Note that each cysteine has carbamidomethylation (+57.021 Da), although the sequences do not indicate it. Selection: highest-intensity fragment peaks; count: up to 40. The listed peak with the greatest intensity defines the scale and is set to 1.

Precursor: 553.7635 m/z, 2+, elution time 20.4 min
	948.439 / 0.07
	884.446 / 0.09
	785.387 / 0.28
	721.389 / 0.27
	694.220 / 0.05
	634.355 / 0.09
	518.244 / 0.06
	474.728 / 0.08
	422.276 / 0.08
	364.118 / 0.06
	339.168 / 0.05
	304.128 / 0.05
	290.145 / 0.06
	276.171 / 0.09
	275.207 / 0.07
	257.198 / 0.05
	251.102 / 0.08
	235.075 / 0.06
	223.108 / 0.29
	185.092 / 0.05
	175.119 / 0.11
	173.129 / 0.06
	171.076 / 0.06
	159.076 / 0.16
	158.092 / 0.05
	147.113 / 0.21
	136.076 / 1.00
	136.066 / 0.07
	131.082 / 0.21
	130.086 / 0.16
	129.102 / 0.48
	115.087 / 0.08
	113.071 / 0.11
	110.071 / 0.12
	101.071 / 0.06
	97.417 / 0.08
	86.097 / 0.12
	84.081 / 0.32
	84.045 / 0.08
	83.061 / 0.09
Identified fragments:
m/z 84.045: imm(E-18)
m/z 84.081: imm(K-17)
m/z 129.102: y1-18
m/z 130.086: y1-17
m/z 131.082: a2
m/z 136.076: imm(Y)
m/z 147.113: y1
m/z 159.076: b2
m/z 223.108: int SY-28
m/z 235.075: int SM[+15.9949]
m/z 251.102: int SY
m/z 257.198: y2-18
m/z 275.207: y2
m/z 276.171: int FK
m/z 304.128: b3-18
m/z 364.118: int SM[+15.9949]E
m/z 422.276: y3
m/z 474.728: y7(2+)
m/z 518.244: y8(2+)
m/z 634.355: y5-64
m/z 721.389: y6-64
m/z 785.387: y6
m/z 884.446: y7-64
Sequences that fit:
1. ASYSM[+15.9949]EFKK: very high
Theoretical neutral mass: 1105.5114 Da
Error: +0.9 ppm
Explained intensity: 77%
Bonds covered: 6 of 8
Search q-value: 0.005
Precursor neutral mass: 1105.512 Da

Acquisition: The digest was prepared with trypsin. Recorded with HCD fragmentation (instrument: Q Exactive).